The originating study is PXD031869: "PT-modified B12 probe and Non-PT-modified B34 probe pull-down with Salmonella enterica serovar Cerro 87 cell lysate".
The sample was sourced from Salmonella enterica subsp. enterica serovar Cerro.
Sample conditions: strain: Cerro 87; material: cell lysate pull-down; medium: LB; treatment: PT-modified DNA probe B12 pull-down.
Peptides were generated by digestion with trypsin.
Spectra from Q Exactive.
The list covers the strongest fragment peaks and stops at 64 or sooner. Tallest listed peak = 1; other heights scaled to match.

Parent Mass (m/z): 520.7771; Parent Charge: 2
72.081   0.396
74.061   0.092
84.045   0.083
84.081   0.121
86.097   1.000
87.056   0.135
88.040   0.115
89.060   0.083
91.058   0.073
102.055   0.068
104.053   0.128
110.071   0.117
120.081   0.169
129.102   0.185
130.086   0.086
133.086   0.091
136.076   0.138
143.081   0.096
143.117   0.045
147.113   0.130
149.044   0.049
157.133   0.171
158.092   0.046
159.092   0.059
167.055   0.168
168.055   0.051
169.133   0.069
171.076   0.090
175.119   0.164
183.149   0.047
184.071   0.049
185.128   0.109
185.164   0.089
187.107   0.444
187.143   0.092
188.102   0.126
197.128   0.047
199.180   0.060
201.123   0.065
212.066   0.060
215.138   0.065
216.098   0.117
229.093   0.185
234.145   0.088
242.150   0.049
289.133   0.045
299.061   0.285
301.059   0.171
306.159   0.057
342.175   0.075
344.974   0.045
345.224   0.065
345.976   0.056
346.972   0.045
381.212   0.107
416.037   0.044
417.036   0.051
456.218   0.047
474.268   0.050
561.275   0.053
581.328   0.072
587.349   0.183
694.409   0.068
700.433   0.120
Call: NTMLTVFSK
ID confidence: 0.99
Molecular formula: C46H77N11O14S | Theoretical neutral mass: 1039.5372 Da | Precursor mass error: +2.3 ppm | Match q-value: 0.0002 | Neutral mass: 1039.540 Da | Order not shown by the fragments: N1-T2, T5-V6
Fragment assignments:
72.081   0.396 <immonium V>
74.061   0.092 <immonium T>
84.045   0.083 <?>
84.081   0.121 <immonium K-NH3>
86.097   1.000 <immonium L/I>
87.056   0.135 <a1>
88.040   0.115 <?>
89.060   0.083 <?>
91.058   0.073 <?>
102.055   0.068 <?>
104.053   0.128 <immonium M>
110.071   0.117 <?>
120.081   0.169 <immonium F>
129.102   0.185 <y1-H2O>
130.086   0.086 <y1-NH3>
133.086   0.091 <?>
136.076   0.138 <?>
143.081   0.096 <?>
143.117   0.045 <?>
147.113   0.130 <y1>
149.044   0.049 <?>
157.133   0.171 <?>
158.092   0.046 <?>
159.092   0.059 <?>
167.055   0.168 <?>
168.055   0.051 <?>
169.133   0.069 <?>
171.076   0.090 <?>
175.119   0.164 <?>
183.149   0.047 <?>
184.071   0.049 <?>
185.128   0.109 <?>
185.164   0.089 <?>
187.107   0.444 <?>
187.143   0.092 <?>
188.102   0.126 <a2>
197.128   0.047 <?>
199.180   0.060 <?>
201.123   0.065 <?>
212.066   0.060 <?>
215.138   0.065 <?>
216.098   0.117 <b2>
229.093   0.185 <?>
234.145   0.088 <y2>
242.150   0.049 <?>
289.133   0.045 <?>
299.061   0.285 <?>
301.059   0.171 <?>
306.159   0.057 <?>
342.175   0.075 <?>
344.974   0.045 <?>
345.224   0.065 <?>
345.976   0.056 <?>
346.972   0.045 <?>
381.212   0.107 <y3>
416.037   0.044 <?>
417.036   0.051 <?>
456.218   0.047 <?>
474.268   0.050 <?>
561.275   0.053 <?>
581.328   0.072 <y5>
587.349   0.183 <?>
694.409   0.068 <y6>
700.433   0.120 <?>